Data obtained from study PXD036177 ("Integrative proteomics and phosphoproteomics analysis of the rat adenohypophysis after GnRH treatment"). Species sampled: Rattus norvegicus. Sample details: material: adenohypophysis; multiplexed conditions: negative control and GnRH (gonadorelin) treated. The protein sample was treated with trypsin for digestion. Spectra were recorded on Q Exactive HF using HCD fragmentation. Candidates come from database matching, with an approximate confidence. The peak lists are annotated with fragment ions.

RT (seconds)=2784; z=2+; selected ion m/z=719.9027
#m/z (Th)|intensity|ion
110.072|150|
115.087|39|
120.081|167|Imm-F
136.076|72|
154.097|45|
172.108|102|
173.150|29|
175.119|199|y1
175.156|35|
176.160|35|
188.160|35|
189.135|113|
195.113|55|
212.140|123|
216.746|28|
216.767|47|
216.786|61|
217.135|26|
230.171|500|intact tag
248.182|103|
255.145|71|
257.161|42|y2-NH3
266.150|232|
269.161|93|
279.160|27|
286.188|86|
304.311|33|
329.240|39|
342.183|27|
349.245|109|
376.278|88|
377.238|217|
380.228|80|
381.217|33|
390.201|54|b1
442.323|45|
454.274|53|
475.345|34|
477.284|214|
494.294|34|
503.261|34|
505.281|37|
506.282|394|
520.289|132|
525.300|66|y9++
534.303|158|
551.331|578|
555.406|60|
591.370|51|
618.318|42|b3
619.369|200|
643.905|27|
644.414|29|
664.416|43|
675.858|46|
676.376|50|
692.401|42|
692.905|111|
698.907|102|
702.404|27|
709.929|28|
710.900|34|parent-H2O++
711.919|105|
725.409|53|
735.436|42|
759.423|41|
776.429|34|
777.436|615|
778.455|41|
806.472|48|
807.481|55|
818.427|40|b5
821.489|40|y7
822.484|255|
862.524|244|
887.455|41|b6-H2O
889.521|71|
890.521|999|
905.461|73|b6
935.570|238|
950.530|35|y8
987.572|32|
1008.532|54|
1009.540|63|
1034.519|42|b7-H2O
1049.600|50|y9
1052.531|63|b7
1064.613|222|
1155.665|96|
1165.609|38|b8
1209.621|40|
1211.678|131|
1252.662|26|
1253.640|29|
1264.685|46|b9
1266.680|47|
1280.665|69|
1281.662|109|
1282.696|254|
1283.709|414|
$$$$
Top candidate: [TMT6plex]-C[Carbamidomethyl]VESLSFIVR (prob. 0.90)
Modifications: a TMT 6/10/11-plex tag on the N-terminus and carbamidomethylation on C1 | Share of listed intensity explained: 15% | Bond coverage: 8 of 9 | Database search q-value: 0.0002 | Source protein: Golgi brefeldin A resistant guanine nucleotide exchange factor 1 (Gbf1, F1M8X9) | Protein's organism: Rattus norvegicus | Precursor neutral mass: 1437.791 Da